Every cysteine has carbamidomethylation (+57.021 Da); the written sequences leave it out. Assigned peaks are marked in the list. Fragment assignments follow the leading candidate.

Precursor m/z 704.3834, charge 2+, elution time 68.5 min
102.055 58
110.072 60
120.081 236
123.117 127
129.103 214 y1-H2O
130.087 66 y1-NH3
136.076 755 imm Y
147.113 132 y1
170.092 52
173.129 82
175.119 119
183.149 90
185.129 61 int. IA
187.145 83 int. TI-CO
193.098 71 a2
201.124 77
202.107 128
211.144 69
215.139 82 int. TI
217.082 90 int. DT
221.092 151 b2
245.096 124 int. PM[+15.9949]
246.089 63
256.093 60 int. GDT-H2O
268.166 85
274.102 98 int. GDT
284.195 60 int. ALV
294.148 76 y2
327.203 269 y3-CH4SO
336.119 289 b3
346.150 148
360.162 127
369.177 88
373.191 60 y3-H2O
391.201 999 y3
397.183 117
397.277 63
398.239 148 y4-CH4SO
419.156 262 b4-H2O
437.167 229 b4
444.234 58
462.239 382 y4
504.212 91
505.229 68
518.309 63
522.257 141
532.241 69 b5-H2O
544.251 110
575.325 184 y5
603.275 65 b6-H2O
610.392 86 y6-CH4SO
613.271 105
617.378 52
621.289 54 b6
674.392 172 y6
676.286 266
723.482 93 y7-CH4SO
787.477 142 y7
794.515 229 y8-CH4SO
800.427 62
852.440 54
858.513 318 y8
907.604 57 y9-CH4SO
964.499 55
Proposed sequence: YGDTIALVIAPM[+15.9949]K (99%)
Calculated monoisotopic mass: 1406.7479 Da
Mass error: +3.1 ppm
Share of listed intensity explained: 68%
Cleavages seen: 11 of 12
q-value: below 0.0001
Taxon: Ectocarpus siliculosus
Precursor neutral mass: 1406.752 Da

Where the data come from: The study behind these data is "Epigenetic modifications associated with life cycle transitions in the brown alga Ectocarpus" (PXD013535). Derived from Ectocarpus siliculosus. Sample details: strain: Ec32; material: histones from isolated nuclei; extract: acid-extracted histones, SDS-PAGE gel band, protease digest. Digestion protease: trypsin. Fragmentation by HCD; spectra measured on Q Exactive HF-X.